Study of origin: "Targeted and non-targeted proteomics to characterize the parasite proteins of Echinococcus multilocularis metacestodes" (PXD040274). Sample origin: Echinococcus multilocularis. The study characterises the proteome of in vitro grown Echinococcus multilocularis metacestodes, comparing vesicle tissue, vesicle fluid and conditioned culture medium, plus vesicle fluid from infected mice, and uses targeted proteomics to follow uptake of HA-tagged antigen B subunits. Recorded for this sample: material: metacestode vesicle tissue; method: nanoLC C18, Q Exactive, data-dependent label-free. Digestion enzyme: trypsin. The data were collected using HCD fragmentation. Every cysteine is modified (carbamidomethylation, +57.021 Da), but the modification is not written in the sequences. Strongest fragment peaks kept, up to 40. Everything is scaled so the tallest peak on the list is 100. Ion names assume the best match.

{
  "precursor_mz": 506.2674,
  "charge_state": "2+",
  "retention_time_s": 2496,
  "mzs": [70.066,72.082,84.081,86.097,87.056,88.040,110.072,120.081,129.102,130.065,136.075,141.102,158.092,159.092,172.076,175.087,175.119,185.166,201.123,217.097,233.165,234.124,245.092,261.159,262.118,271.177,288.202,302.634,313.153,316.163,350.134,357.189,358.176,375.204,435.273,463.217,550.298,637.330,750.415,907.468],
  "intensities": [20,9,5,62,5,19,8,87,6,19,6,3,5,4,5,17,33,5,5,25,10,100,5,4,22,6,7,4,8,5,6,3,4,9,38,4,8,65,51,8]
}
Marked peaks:
y1 +R 175.12
y2 +L 288.20
y3 +F 435.27
y4 +D 550.30
y5 +S 637.33
y6 +I 750.42
b2 +NF 262.12
b3 +I 375.20
y1-NH3 158.09
y2-NH3 271.18
b2-NH3 245.09
b3-H2O 357.19
b3-NH3 358.18
a1 87.06
a2 234.12
internal IS 201.12
internal FI-CO 233.17
internal FI 261.16
internal SDF 350.13
internal FISD 463.22
immonium L/I 86.10
immonium D 88.04
immonium F 120.08
Interpretation: NFISDFLR [99%]
Mods: none
Chemical formula: C47H70N12O13
Calculated mass: 1010.5185 Da
Intensity explained: 78%
Backbone bonds with an ion: 6 of 7
Organism: Echinococcus multilocularis
Stretches of unproven order: N1-F2